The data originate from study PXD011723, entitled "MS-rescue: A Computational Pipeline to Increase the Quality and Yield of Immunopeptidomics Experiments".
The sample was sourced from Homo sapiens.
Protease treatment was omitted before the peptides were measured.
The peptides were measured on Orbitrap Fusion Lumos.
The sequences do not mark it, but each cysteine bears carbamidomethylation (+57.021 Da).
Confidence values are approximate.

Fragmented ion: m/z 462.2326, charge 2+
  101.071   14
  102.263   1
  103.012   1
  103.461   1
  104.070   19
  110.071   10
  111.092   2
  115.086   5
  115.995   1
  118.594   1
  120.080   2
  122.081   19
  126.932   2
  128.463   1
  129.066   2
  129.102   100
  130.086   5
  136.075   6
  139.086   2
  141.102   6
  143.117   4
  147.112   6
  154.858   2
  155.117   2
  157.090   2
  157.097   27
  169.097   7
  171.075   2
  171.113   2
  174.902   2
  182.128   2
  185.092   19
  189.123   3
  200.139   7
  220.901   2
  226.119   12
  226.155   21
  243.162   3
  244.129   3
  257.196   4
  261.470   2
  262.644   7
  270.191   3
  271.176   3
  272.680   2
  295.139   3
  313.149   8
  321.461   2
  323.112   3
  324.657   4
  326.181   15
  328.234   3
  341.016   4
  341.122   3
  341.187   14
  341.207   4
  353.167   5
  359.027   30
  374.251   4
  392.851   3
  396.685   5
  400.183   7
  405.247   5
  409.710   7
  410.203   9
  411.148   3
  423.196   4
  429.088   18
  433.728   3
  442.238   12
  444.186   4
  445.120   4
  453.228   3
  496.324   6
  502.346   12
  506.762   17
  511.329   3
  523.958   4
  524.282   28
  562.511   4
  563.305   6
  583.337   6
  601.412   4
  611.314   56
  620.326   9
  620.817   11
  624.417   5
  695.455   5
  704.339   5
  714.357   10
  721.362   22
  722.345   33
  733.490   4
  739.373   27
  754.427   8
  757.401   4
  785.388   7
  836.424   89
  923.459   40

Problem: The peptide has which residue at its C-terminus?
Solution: Leucine or isoleucine, i.e. L/I.

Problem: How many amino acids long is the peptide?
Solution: 9 amino acid residues.

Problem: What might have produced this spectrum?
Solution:
  SPQSPTHGL (0.99)

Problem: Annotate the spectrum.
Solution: 101.071 (imm Q); 110.071 (imm H); 157.097 (a_2); 171.113 (y_2-18); 185.092 (b_2); 189.123 (y_2); 262.644 (y_5^2+); 295.139 (b_3-18); 313.149 (b_3); 326.181 (y_3); 396.685 (b_8^2+); 400.183 (b_4); 409.710 (y_8-18^2+); 410.203 (y_8-17^2+); 423.196 (internal SPTH); 453.228 (p-18^2+); 524.282 (y_5); 611.314 (y_6); 721.362 (y_7-18); 722.345 (y_7-17); 739.373 (y_7); 836.424 (y_8); 923.459 (p)
Likely co-fragmented peptide: RLWEEAVKARK, charge 3, m/z 462.61; its peaks: 147.112 (y_1); 270.191 (b_2); 374.251 (y_3); 502.346 (y_4); 601.412 (y_5); 714.357 (b_5); 785.388 (b_6)